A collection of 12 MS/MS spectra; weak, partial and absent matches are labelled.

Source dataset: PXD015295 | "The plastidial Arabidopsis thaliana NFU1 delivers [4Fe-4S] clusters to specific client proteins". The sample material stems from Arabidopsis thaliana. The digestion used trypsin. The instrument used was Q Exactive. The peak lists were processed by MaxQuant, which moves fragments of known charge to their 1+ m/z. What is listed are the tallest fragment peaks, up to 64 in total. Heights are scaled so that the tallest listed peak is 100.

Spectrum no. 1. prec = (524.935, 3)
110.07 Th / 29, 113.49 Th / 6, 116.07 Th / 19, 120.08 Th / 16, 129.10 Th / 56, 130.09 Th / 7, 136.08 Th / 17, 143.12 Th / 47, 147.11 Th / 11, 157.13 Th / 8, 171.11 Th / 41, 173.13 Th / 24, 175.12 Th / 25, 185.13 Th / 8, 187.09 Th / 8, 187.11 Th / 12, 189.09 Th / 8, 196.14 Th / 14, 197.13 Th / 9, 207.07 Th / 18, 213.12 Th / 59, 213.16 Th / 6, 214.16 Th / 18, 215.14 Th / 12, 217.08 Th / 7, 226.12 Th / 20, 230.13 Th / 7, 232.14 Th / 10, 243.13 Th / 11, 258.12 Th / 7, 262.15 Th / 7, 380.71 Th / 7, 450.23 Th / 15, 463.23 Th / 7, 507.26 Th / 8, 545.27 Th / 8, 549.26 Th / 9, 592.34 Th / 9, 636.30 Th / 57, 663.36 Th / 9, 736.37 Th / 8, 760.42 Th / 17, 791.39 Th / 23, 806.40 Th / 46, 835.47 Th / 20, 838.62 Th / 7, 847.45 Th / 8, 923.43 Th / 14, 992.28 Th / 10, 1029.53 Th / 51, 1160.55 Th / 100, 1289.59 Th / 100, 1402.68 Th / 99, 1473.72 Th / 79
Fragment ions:
143.12  a2
157.13  AL-CO internal
171.11  b2
175.12  y1
185.13  AL internal
215.14  LE-CO internal
232.14  y2
243.13  LE internal
545.27  y9++
636.30  y11-H2O++
1160.55  y10
1289.59  y11
1402.68  y12
1473.72  y13
ID: VALEAC[Carbamidomethyl]VQARNEGR
Probability correct: 99%
Also possible: none found
Formula: C63H109N23O22S
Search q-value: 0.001
Protein: Ribulose bisphosphate carboxylase large chain (rbcL, O03042)

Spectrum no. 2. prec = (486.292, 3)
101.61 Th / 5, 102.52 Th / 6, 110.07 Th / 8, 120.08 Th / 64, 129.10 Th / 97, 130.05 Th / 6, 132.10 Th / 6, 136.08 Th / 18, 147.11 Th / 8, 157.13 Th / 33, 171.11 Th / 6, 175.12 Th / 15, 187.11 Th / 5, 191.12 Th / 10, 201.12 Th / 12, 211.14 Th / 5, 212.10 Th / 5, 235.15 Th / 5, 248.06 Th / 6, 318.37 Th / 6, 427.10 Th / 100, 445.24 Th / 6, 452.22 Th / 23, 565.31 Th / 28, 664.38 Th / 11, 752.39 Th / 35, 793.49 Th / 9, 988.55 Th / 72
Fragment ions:
136.08  imm. Y
157.13  a2
175.12  y1
452.22  y3
565.31  y4
664.38  y5
793.49  b8
988.55  y8
ID: ALGVKPNLVIYNR
Probability correct: 90%
Also possible: none found
Formula: C67H113N19O17
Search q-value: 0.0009

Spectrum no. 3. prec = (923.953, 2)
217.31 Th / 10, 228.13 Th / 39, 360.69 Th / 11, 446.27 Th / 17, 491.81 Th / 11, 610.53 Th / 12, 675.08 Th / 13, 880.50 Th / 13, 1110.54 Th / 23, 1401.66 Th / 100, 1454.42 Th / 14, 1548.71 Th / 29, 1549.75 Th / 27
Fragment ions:
228.13  b3
446.27  y4
880.50  y8
1110.54  y10
1401.66  b14
1548.71  y14
ID: AGVAFGSFDDSFSLASLR
Probability correct: 90%
Also possible: none found
Formula: C83H123N21O27
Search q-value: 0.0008

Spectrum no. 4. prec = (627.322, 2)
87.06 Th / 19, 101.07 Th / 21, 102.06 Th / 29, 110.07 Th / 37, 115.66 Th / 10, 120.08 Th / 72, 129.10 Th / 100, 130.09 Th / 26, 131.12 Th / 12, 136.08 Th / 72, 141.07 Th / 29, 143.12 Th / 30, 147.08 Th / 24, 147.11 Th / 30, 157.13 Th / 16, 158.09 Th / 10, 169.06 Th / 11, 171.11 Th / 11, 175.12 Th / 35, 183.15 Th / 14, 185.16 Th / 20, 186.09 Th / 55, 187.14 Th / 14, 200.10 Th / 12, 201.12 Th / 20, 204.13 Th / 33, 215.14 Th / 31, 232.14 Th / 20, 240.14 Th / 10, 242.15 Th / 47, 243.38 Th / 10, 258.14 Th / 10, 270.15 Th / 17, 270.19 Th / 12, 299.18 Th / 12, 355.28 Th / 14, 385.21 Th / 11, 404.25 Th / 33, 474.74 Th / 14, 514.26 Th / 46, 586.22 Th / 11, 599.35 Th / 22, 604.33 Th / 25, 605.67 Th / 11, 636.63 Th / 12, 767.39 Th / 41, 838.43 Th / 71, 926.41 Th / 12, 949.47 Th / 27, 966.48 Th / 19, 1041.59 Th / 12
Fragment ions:
101.07  imm. Q
102.06  imm. E
129.10  y1-H2O
130.09  y1-NH3
136.08  imm. Y
147.08  a2
147.11  y1
204.13  y2
240.14  SIG-H2O internal
258.14  SIG internal
270.15  b3-H2O
404.25  y4
474.74  y9-H2O++
604.33  y6
767.39  y7
838.43  y8
949.47  y9-NH3
966.48  y9
ID: SSLQAYAESIGK
Probability correct: 99%
Also possible: none found
Formula: C54H88N14O20
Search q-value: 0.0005

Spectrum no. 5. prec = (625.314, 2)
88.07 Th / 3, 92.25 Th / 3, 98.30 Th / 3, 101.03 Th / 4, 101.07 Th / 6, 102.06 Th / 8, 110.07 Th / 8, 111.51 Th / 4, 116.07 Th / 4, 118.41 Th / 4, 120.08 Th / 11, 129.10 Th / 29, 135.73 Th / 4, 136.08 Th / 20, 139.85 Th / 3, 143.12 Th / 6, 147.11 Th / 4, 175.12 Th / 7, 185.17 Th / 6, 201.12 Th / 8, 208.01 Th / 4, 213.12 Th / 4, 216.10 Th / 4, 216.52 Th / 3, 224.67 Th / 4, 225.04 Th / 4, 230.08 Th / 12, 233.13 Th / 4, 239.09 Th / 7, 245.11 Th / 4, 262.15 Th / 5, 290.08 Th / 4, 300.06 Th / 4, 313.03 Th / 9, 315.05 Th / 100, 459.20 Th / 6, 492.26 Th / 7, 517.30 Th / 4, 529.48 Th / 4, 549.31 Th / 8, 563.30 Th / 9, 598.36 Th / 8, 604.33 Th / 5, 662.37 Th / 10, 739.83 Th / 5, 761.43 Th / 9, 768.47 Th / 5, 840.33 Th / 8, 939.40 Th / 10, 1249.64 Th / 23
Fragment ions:
175.12  y1
492.26  y4
563.30  y5
598.36  y6-CH4SO
662.37  y6
761.43  y7
768.47  y8-CH4SO
ID: TGSGDAVVAGIM[Oxidation]R
Probability correct: 90%
Also possible: none found
Formula: C50H88N16O19S
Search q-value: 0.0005

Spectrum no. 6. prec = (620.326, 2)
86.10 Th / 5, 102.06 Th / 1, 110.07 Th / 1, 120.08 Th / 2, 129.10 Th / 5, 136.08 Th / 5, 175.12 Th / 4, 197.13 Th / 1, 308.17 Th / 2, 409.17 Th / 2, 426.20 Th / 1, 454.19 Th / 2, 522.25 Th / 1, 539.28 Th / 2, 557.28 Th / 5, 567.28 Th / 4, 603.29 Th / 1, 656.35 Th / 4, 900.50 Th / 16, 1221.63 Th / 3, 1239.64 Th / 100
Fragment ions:
86.10  imm. L/I
102.06  imm. E
175.12  y1
197.13  a2
426.20  a4
454.19  b4
539.28  a5
557.28  y5-NH3
567.28  b5
656.35  y6-NH3
900.50  y8
1239.64  precursor
ID: [Gln->pyro-Glu]-QLDNIVGERGR
Probability correct: 90%
Also possible: none found
Formula: C51H86N18O18
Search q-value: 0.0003
Protein: Keratin, type II cytoskeletal 6B (KRT6B, P04259)

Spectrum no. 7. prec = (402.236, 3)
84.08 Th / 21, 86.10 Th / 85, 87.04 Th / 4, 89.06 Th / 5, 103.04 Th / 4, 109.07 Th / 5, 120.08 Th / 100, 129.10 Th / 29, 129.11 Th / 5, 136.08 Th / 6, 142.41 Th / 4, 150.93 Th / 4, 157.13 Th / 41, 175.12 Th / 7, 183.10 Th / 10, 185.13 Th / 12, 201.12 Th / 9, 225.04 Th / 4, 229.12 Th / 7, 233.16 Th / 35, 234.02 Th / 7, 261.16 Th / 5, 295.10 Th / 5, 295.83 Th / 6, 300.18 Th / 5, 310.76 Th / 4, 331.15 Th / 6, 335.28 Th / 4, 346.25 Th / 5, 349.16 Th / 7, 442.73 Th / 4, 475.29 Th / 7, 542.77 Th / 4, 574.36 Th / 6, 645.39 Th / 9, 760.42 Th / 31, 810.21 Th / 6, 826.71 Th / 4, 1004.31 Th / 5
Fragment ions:
84.08  imm. K-NH3
86.10  imm. L/I
120.08  imm. F
129.10  y1-H2O
157.13  LA-CO internal
185.13  LA internal
201.12  y2-NH3
229.12  ID internal
233.16  a2
261.16  b2
346.25  y3
475.29  y4
574.36  y5
645.39  y6
760.42  y7
ID: FLAIDAVEKAK
Probability correct: 99%
Also possible: none found
Formula: C56H93N13O16
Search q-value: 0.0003

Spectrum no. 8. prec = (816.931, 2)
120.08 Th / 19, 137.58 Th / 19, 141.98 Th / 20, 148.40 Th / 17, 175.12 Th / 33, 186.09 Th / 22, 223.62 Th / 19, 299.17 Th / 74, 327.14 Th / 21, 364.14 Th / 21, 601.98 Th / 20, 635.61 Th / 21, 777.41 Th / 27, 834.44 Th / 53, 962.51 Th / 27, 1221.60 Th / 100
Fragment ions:
175.12  y1
186.09  b2
299.17  b3
834.44  y8
962.51  y9
1221.60  y11
ID: NALIC[Carbamidomethyl]VQGPGYITAR
Probability correct: 99%
Also possible: none found
Formula: C71H117N21O21S
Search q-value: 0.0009
Protein: DNA-directed RNA polymerase subunit alpha (rpoA, P56762)

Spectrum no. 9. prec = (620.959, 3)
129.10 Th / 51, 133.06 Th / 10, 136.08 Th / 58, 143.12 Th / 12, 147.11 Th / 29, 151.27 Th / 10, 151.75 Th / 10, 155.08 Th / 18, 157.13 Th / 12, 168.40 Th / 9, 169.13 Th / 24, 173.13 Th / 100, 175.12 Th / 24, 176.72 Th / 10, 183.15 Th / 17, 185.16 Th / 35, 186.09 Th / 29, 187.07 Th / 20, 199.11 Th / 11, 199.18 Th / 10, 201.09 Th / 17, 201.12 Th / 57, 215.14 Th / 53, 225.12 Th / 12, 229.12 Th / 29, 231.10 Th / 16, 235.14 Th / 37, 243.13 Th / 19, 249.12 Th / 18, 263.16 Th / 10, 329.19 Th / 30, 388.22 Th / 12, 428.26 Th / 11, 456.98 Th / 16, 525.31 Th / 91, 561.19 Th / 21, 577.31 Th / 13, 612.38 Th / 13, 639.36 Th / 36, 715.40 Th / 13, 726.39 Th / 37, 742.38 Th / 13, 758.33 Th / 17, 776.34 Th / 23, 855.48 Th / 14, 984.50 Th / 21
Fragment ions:
173.13  a2
175.12  y1
201.12  b2
263.16  y5++
329.19  y3
428.26  y4
525.31  y5
639.36  y6
726.39  y7
ID: TVVEFEEDDASNPVGPR
Probability correct: 90%
Also possible: none found
Formula: C79H121N21O31
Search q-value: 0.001
Protein: 2S seed storage protein 3 (AT2S3, P15459)

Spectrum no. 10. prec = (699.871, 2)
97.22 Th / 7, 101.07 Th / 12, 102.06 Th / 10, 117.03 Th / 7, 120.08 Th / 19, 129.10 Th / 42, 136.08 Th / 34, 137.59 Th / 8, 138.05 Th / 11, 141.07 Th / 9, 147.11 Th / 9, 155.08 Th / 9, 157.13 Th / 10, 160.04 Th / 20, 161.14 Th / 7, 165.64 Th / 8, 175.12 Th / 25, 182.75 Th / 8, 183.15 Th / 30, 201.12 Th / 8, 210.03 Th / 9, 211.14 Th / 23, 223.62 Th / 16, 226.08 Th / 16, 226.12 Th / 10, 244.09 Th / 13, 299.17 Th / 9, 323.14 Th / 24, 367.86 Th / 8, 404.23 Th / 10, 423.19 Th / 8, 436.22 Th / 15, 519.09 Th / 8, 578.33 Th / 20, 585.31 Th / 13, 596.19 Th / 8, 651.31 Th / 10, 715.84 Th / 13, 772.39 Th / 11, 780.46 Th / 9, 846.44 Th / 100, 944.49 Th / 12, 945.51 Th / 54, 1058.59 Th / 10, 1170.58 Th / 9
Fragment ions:
102.06  a1
175.12  y1
183.15  PL-CO internal
201.12  VT internal
211.14  PL internal
226.08  b2-H2O
244.09  b2
323.14  b3-H2O
404.23  y4
436.22  b4-H2O
578.33  y11++
846.44  y8
945.51  y9
1058.59  y10
ID: ENPLVTNNLAGTR
Probability correct: 99%
Also possible: none found
Formula: C58H99N19O21
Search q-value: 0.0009

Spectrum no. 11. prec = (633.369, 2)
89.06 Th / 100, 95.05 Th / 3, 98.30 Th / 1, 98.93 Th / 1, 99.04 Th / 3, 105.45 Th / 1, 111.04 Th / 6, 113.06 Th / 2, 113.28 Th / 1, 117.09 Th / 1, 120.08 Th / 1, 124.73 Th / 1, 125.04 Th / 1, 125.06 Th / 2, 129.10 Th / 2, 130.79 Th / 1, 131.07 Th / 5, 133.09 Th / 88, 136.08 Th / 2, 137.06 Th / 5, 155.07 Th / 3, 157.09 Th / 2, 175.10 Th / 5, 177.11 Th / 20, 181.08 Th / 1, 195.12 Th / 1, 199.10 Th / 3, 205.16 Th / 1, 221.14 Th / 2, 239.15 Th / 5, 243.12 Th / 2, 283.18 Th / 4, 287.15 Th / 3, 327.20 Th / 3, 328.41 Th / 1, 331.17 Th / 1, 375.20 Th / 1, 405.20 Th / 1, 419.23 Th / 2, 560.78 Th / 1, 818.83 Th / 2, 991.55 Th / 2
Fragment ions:
129.10  y1-H2O
327.20  b3
991.55  b9
ID: KPTQSIKAHQK
Probability correct: 60%
Also possible: anything else (prob. 40%)

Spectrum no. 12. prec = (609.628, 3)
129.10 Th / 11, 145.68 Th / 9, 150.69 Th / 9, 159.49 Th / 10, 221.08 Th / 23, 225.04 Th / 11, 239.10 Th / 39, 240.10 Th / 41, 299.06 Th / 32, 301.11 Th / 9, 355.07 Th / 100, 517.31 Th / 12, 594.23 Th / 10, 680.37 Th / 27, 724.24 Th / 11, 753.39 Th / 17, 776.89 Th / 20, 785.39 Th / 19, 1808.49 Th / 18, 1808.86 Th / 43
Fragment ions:
240.10  b2-H2O
301.11  AND internal
517.31  y4
680.37  y5
753.39  y13-CH4SO++
785.39  y13++
ID: EQANDKGEKM[Oxidation]YIQTR
Probability correct: 60%
Also possible: anything else (prob. 40%)